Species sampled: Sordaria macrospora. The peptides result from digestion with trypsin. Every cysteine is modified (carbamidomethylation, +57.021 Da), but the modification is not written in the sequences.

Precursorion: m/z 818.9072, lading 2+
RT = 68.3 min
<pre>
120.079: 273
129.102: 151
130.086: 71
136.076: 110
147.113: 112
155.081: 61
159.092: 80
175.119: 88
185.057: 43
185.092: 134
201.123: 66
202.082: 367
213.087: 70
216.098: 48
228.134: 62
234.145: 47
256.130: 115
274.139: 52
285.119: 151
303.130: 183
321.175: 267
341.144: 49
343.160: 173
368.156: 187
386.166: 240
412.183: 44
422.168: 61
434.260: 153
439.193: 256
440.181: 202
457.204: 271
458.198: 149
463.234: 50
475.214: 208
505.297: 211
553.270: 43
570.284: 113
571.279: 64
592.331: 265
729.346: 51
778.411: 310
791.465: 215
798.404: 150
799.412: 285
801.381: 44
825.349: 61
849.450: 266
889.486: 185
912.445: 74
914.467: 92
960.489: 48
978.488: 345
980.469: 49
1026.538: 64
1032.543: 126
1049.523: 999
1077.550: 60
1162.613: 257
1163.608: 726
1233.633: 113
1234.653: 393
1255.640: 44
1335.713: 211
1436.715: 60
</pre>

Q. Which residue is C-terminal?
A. Lysine (K).

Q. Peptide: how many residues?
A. Length: 16 residues.

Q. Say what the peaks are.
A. 147.113 [y1 +K] | 234.145 [y2 +S] | 321.175 [y3 +S] | 434.260 [y4 +L] | 505.297 [y5 +A] | 592.331 [y6 +S] | 778.411 [y7 +W] | 849.450 [y8 +A] | 978.488 [y9 +E] | 1049.523 [y10 +A] | 1162.613 [y11 +I] | 1233.633 [y12 +A] | 202.082 [b2 +SN] | 303.130 [b3 +T] | 475.214 [b5 +TA] | 129.102 [y1-18] | 130.086 [y1-17] | 960.489 [y9-18] | 185.057 [b2-17] | 285.119 [b3-18] | 386.166 [b4-18] | 457.204 [b5-18] | 570.284 [b6-18] | 571.279 [b6-17] | 201.123 [int(LS)] | 216.098 [int(NT)] | 256.130 [int(TTA-18)] | 274.139 [int(TTA)] | 159.092 [imm(W)]

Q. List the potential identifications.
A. SNTTAIAEAWSALSSK
Certainty: probable, 90%

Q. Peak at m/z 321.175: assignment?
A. The ion at m/z 321.175 is y3, corresponding to the last 3 residues (SSK), charge 1+.

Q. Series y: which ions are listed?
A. y1, y2, y3, y4, y5, y6, y7, y8, y9, y10, y11 and y12.